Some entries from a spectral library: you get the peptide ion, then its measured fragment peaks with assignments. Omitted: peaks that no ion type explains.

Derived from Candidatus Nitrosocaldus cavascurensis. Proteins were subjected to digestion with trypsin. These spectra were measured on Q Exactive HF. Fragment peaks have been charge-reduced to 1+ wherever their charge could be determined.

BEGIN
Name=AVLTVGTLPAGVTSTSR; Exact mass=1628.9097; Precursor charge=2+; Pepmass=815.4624
m/z | rel. int. | ion
:-: | :-: | :-:
143.1178 | 5 | a(2)
171.1128 | 13 | b(2)
197.1290 | 2 | internal LT-H2O
215.1391 | 4 | internal LT
254.1498 | 3 | internal GTL-H2O
272.1606 | 1 | internal GTL
284.1969 | 7 | b(3)
296.1968 | 4 | internal VLT-H2O
314.2068 | 2 | internal VLT
367.2340 | 20 | b(4)-H2O
371.2295 | 2 | internal LTVG
385.2442 | 10 | b(4)
438.2325 | 2 | y(9)^2
450.2314 | 2 | y(4)
466.3027 | 8 | b(5)-H2O
484.3138 | 2 | b(5)
523.3253 | 2 | b(6)-H2O
551.2784 | 3 | y(5)
624.3716 | 6 | b(7)-H2O
642.3826 | 1 | b(7)
707.3678 | 4 | y(7)
737.4565 | 3 | b(8)-H2O
857.4500 | 1 | y(9)-H2O
858.4332 | 3 | y(9)-NH3
875.4582 | 100 | y(9)
988.5413 | 14 | y(10)
1089.5907 | 15 | y(11)
1128.5995 | 6 | y(12)-H2O
1146.6117 | 61 | y(12)
1227.6678 | 3 | y(13)-H2O
1245.6804 | 16 | y(13)
1346.7284 | 9 | y(14)
END
Conf.: confident